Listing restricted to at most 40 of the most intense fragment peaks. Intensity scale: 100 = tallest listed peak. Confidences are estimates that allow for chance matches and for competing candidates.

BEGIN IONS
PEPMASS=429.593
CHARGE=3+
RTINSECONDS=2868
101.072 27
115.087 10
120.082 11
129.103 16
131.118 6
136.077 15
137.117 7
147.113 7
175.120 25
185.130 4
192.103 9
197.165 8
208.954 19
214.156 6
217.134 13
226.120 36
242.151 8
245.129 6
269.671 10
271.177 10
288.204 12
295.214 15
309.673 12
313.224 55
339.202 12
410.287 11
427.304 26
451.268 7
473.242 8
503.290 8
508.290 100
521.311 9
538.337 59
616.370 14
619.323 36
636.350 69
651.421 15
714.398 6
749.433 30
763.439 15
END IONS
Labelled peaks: 101.072: Imm-Q | 136.077: Imm-Y | 175.120: y1 | 185.130: internal AI | 214.156: internal QL-CO | 226.120: internal PQ | 242.151: internal QL | 269.671: b5++ | 271.177: y2-NH3 | 288.204: y2 | 295.214: b3-H2O | 313.224: b3 | 339.202: internal IPQ | 451.268: y3 | 508.290: y4 | 521.311: b5-NH3 | 538.337: b5 | 619.323: y5-NH3 | 636.350: y5 | 651.421: b6 | 749.433: y6
Top hit: KAIPQLQGYLR (near certain)
Molecular formula: C59H99N17O15
Calculated monoisotopic mass: 1285.7507 Da
Intensity explained: 73%
Species: Homo sapiens
Measured neutral mass: 1285.757 Da

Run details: Material from Homo sapiens was analysed. Experimental condition: extract: whole proteome; method: triplex SILAC (light/medium/heavy), basic reversed-phase fractionation, Q Exactive; silac mix: light DMSO, medium lenalidomide 1 uM, heavy lenalidomide 10 uM; fraction: 14. The method of fragmentation was HCD.